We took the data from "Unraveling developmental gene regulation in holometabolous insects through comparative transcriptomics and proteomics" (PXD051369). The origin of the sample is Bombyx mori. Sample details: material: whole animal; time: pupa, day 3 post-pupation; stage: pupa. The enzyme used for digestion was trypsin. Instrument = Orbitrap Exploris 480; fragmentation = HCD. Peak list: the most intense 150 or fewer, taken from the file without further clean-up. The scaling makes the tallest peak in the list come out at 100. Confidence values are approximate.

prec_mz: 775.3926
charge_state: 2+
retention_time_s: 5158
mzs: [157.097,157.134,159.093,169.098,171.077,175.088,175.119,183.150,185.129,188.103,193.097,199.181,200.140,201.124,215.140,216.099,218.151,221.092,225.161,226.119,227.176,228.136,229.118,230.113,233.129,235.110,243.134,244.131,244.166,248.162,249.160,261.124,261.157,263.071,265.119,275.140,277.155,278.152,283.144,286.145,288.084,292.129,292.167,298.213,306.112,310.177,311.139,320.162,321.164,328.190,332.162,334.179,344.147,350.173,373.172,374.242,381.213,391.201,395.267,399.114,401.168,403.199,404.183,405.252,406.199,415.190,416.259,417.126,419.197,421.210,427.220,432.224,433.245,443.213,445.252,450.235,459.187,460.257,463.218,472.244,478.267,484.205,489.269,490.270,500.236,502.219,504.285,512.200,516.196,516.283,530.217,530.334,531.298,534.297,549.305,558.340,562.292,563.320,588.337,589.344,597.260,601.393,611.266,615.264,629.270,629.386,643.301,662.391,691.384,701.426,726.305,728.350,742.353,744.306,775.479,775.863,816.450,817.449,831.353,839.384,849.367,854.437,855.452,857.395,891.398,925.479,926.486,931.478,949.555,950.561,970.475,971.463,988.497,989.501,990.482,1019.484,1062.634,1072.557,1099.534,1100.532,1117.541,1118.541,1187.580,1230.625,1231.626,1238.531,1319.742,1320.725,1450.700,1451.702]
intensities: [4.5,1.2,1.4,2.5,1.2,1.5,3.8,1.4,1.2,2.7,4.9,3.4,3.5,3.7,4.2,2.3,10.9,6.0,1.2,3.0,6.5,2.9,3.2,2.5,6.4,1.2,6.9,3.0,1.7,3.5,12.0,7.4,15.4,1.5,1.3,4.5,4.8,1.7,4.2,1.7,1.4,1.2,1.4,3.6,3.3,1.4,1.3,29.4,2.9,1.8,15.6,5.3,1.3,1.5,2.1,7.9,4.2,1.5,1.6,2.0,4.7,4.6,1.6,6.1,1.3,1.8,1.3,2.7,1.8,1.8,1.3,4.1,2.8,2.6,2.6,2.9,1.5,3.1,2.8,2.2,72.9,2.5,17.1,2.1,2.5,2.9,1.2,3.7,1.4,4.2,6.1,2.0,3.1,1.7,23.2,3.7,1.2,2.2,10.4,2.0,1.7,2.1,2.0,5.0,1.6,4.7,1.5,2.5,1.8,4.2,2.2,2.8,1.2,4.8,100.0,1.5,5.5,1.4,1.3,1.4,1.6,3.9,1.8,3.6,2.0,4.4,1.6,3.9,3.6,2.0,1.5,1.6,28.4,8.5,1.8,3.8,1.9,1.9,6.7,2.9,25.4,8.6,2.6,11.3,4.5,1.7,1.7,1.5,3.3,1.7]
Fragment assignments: 157.097 -> b2; 244.131 -> y2-NH3; 261.157 -> y2; 288.084 -> int. GDD; 292.167 -> a3; 320.162 -> b3; 321.164 -> b3 M+1; 328.190 -> int. DIV; 334.179 -> int. GYL; 344.147 -> int. DDI; 374.242 -> y3; 401.168 -> int. GDDI; 405.252 -> a4; 406.199 -> int. YLE; 417.126 -> int. EGDD; 433.245 -> b4; 443.213 -> int. DDIV; 463.218 -> int. GYLE; 472.244 -> y4-NH3; 489.269 -> y4; 490.270 -> y4 M+1; 534.297 -> a5; 562.292 -> b5; 588.337 -> y5; 589.344 -> y5 M+1; 701.426 -> y6; 816.450 -> y7; 817.449 -> y7 M+1; 831.353 -> b8-H2O; 849.367 -> b8; 931.478 -> y8; 971.463 -> y9-NH3; 988.497 -> y9; 989.501 -> y9 M+1; 1099.534 -> y10-H2O; 1100.532 -> y10-H2O M+1; 1117.541 -> y10; 1118.541 -> y10 M+1; 1230.625 -> y11; 1231.626 -> y11 M+1; 1450.700 -> y13; 1451.702 -> y13 M+1
Peptide candidates: {"VGYLEGDDIVDINK": 0.99}
Modifications: none; Calculated monoisotopic mass: 1548.7672 Da; Mass error: +2.3 ppm; Backbone bonds with an ion: 12 of 13; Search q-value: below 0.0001; Measured neutral mass: 1548.771 Da